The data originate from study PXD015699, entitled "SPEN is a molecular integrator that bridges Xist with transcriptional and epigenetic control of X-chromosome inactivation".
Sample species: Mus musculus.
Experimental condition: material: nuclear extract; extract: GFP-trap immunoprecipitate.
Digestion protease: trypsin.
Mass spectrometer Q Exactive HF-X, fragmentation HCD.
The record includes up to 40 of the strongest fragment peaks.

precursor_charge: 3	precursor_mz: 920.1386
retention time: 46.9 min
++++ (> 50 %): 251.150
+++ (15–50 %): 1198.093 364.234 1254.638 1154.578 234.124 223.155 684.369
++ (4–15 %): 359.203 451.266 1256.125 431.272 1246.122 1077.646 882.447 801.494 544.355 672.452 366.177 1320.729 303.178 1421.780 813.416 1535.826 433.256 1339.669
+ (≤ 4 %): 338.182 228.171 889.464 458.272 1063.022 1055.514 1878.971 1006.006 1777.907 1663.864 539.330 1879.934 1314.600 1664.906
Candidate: LHISPSNMTNQNTNEYLEKIKQR (99%)
Mods: none; Calculated mass: 2757.3868 Da; Mass error: +2.6 ppm; Backbone bonds with an ion: 16 of 22; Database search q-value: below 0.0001; Measured neutral mass: 2757.394 Da
Labelled peaks: 223.155 a(2) | 251.150 b(2) | 303.178 y(2) | 338.182 int(HIS) | 364.234 b(3) | 431.272 y(3) | 433.256 b(4)-18 | 451.266 b(4) | 539.330 y(8)(2+) | 544.355 y(4) | 672.452 y(5) | 801.494 y(6) | 882.447 y(22)(3+) | 889.464 y(14)(2+) | 1077.646 y(8) | 1154.578 y(19)(2+) | 1198.093 y(20)(2+) | 1246.122 y(21)-17(2+) | 1254.638 y(21)(2+) | 1320.729 y(10) | 1421.780 y(11) | 1535.826 y(12) | 1663.864 y(13) | 1777.907 y(14) | 1878.971 y(15)